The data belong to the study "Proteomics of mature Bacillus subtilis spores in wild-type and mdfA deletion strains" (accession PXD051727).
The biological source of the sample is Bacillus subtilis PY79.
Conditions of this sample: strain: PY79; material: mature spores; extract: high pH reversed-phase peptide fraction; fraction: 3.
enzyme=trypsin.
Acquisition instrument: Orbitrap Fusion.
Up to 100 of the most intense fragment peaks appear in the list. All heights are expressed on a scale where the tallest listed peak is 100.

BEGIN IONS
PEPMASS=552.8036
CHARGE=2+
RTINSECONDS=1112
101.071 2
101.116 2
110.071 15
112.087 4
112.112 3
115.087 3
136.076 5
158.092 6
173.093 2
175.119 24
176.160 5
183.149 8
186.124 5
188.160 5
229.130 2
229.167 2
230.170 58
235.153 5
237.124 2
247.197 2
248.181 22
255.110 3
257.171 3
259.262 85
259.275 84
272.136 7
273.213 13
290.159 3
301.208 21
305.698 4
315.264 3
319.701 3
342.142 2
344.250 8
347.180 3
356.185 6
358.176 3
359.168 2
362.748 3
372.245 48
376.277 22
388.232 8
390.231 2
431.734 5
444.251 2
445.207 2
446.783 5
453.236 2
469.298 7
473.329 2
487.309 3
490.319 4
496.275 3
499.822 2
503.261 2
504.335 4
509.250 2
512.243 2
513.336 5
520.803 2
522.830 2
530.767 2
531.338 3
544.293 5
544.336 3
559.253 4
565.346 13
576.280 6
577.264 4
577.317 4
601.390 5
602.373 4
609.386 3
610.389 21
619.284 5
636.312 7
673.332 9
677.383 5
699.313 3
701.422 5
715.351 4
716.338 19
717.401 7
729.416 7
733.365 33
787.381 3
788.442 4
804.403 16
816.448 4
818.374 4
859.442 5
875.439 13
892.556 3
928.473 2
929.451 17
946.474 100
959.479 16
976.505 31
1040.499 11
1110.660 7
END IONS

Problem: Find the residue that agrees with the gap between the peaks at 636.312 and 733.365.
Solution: The two peaks differ by 97.053; this matches proline (P), residue mass 97.053.

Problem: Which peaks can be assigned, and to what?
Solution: {"y1 +R": 175.119, "y5": 636.312, "y6 +P": 733.365, "y7 +A": 804.403, "b1 +(tmt)-A": 301.208, "b2 +A": 372.245, "b3 +P": 469.298, "b5 +PY": 729.416, "b6 +S": 816.448, "y1-17": 158.092, "y2-17": 272.136, "y3-17": 359.168, "y5-17": 619.284, "y6-18": 715.351, "y6-17": 716.338, "y7-17": 787.381, "a1": 273.213, "a2": 344.250, "a5": 701.422, "parent-17^2": 544.293, "internal-PPY": 358.176, "internal-PPYS": 445.207, "internal-PPYSN": 559.253, "imm(R-17)": 112.087, "imm(Y)": 136.076, "intact tag": 230.170}

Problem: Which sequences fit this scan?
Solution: (tmt)-AAPPYSNR
Estimated confidence: 0.99

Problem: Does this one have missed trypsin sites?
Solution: The peptide contains none.

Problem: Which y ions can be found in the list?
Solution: y1, y5, y6 and y7.

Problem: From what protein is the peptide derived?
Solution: Endospore coat-associated protein YutH (yutH, O32123), residues 90 to 97.

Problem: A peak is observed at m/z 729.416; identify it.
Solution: The identity of the m/z 729.416 peak is b5: the first 5 residues (AAPPY), charge 1+.